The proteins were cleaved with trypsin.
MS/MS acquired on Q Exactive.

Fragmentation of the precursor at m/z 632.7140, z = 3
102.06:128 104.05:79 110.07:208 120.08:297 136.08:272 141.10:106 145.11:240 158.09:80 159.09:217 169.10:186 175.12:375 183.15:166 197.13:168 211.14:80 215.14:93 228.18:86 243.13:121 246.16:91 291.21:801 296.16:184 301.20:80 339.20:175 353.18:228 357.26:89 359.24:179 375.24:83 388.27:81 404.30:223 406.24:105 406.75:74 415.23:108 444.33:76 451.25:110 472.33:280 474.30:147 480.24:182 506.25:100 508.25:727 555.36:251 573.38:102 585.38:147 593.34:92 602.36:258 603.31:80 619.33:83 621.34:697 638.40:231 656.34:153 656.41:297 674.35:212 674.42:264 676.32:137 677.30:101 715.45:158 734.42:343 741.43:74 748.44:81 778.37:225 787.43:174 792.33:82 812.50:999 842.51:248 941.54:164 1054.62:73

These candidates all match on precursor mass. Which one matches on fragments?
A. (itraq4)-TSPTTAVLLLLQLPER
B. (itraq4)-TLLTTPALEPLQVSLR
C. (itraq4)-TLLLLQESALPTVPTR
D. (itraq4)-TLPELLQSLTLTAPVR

Answer: B

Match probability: 99%
Peaks accounted for: [(175.12, "y1"), (375.24, "y3"), (474.30, "y4"), (602.36, "y5"), (715.45, "y6"), (812.50, "y7"), (406.75, "y7^2"), (941.54, "y8"), (1054.62, "y9"), (246.16, "b1"), (359.24, "b2"), (472.33, "b3"), (573.38, "b4"), (674.42, "b5"), (842.51, "b7"), (158.09, "y1-NH3"), (555.36, "b4-H2O"), (656.41, "b5-H2O"), (444.33, "a3"), (339.20, "internal PLQ"), (102.06, "immonium E"), (145.11, "intact tag")]